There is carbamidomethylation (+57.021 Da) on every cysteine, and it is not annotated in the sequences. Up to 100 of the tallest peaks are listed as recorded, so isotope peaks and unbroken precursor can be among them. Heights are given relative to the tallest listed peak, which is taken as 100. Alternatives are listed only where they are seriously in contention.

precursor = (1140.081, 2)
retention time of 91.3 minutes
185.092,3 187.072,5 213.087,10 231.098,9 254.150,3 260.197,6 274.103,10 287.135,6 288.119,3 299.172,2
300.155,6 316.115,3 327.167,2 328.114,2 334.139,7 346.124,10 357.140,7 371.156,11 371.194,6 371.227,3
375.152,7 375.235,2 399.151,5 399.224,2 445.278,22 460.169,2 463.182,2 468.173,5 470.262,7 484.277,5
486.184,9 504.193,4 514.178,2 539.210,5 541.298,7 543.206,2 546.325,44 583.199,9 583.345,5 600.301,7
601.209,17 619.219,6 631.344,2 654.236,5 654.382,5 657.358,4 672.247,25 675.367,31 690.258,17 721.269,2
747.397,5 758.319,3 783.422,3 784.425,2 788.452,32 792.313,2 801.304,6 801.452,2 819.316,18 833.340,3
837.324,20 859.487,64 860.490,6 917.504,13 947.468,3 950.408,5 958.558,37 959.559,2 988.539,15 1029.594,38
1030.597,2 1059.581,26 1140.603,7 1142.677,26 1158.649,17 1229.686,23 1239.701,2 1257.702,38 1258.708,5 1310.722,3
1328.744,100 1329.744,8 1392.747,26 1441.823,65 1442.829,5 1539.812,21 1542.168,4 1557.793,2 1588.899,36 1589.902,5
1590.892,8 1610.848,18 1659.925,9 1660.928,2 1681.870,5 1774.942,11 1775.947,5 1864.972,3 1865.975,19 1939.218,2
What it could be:
- SGETEDAFIADLAVALETGQIK isolated at M+1 0.90
PTMs: none
Explained intensity: 71%
Neutral mass: 2278.147 Da (M+1 peak)
Residues the ladder does not order: S1-E3, G19-Q20, I21-K22
Explained peaks: 1328.744 -> y13 | 1441.823 -> y14 | 859.487 -> y8 | 546.325 -> y5 | 1257.702 -> y12 | 1029.594 -> y10 | 958.558 -> y9 | 1588.899 -> y15 | 788.452 -> y7 | 675.367 -> y6 | 1142.677 -> y11 | 672.247 -> b7-H2O | 445.278 -> y4 | 837.324 -> b8 | 819.316 -> b8-H2O | 601.209 -> b6-H2O | 690.258 -> b7 | 1774.942 -> y17 | 274.103 -> b3 | 213.087 -> int ET-H2O | 346.124 -> int TED | 1659.925 -> y16 | 231.098 -> int ET | 486.184 -> b5-H2O | 1329.744 -> y13 13C | 357.140 -> b4-H2O | 375.152 -> b4 | 334.139 -> int DAF | 619.219 -> b6 | 300.155 -> int IAD | 287.135 -> int TGQ | 860.490 -> y8 13C | 260.197 -> y2 | 371.194 -> int ADLA | 187.072 -> int GE | 1589.902 -> y15 13C | 950.408 -> b9 | 1442.829 -> y14 13C | 1258.708 -> y12 13C | 1775.947 -> y17 13C | 657.358 -> y6-H2O | 504.193 -> b5 | 316.115 -> int EDA | 288.119 -> int GET | 1310.722 -> y13-H2O | 371.227 -> y3-NH3 | 1660.928 -> y16 13C | 463.182 -> int EDAF | 1030.597 -> y10 13C | 399.224 -> int DLAV | 328.114 -> int TED-H2O | 959.559 -> y9 13C | 1239.701 -> y12-H2O
Further peaks fit a co-eluting peptide: ANIDPSAAFYAVAAGIAATESLR (2+, m/z 1140.09): 299.172 -> b3 | 375.235 -> y3 | 747.397 -> y7 | 917.504 -> y9 | 988.539 -> y10 | 1059.581 -> y11 | 1158.649 -> y12 | 1229.686 -> y13 | 1392.747 -> y14 | 1539.812 -> y15 | 1610.848 -> y16 | 1865.975 -> y19

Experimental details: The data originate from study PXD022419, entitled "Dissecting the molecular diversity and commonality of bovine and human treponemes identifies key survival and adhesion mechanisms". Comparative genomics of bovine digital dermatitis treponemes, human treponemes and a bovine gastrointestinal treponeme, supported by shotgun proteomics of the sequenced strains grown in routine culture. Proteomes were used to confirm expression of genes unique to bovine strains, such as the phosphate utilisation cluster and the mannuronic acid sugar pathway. Recorded for this sample: organism: Treponema phagedenis; material: cell pellet. The protease here was trypsin. Note that the instrument was Q Exactive.